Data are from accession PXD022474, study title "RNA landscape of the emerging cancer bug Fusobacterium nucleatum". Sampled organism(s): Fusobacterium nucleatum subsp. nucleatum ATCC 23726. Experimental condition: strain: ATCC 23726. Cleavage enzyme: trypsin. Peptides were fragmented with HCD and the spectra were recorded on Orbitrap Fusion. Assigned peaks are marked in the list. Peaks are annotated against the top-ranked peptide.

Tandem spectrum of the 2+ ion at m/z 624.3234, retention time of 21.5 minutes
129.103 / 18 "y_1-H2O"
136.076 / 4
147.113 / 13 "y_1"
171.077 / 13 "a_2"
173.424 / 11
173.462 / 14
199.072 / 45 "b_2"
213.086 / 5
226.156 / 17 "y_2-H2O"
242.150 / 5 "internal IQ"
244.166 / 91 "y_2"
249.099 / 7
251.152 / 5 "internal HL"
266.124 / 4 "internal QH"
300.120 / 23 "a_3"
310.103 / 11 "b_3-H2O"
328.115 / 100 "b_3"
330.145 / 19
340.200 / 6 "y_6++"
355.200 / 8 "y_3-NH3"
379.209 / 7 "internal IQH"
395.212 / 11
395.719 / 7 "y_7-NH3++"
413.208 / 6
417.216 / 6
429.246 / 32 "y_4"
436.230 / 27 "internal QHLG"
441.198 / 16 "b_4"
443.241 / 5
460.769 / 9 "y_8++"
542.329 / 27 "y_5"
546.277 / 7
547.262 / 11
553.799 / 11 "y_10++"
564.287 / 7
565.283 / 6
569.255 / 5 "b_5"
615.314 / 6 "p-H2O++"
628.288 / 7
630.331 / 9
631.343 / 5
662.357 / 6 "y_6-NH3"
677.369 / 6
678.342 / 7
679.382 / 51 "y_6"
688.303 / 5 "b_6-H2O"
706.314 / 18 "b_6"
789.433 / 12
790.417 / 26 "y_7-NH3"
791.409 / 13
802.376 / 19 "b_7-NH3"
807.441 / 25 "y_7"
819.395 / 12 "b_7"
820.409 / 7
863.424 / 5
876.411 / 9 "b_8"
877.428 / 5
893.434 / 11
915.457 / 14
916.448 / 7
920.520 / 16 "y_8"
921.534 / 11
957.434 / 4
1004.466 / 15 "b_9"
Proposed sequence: [+26.0157]-DGEIQHLGQPK - probable, 90%
Calculated monoisotopic mass: 1246.6306 Da | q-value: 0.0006 | Neutral mass: 1246.632 Da | Order taken from the database: none